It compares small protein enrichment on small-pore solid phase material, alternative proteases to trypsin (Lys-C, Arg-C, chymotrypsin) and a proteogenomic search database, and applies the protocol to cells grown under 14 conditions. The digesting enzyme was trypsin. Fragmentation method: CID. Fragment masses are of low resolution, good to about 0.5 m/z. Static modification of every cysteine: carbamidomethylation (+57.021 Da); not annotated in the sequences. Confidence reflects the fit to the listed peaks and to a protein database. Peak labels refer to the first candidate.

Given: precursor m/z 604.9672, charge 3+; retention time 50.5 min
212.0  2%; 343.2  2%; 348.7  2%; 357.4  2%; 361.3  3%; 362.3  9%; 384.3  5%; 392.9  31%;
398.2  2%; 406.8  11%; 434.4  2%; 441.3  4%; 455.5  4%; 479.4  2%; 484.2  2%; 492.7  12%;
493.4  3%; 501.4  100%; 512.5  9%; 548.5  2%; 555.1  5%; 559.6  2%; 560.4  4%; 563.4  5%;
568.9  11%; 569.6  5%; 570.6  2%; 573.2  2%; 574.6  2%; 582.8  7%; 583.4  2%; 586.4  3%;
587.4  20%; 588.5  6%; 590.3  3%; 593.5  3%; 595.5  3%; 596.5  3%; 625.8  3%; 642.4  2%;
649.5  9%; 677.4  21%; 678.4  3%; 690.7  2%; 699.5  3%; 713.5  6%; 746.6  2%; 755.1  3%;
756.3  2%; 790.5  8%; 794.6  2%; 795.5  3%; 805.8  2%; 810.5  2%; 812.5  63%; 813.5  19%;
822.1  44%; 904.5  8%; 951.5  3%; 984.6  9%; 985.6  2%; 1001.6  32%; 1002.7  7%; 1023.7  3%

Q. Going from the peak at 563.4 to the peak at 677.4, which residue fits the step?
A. Gap: 114.0 | Match: asparagine (N) | Residue mass: 114.0

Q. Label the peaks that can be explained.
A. 563.4 y(5) | 677.4 y(6) | 790.5 y(7) | 904.5 y(8) | 1001.6 y(9) | 501.4 y(9)++ | 822.1 y(15)++ | 649.5 b(7) | 812.5 b(8) | 406.8 b(8)++ | 455.5 b(9)++ | 1023.7 b(10) | 512.5 b(10)++ | 568.9 b(11)++ | 755.1 b(14)++ | 984.6 y(9)-NH3 | 795.5 b(8)-NH3 | 678.4 y(6) M+1 | 813.5 b(8) M+1 | 985.6 y(9)-NH3 M+1 | 1002.7 y(9) M+1

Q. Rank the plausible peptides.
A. AVGGHNLYPNLNEETGK
Probability correct: 99%
Alternative assignments: nothing close

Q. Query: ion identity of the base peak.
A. Assignment for m/z 501.4: y(9)++, i.e. the last 9 residues (PNLNEETGK), charge 2+.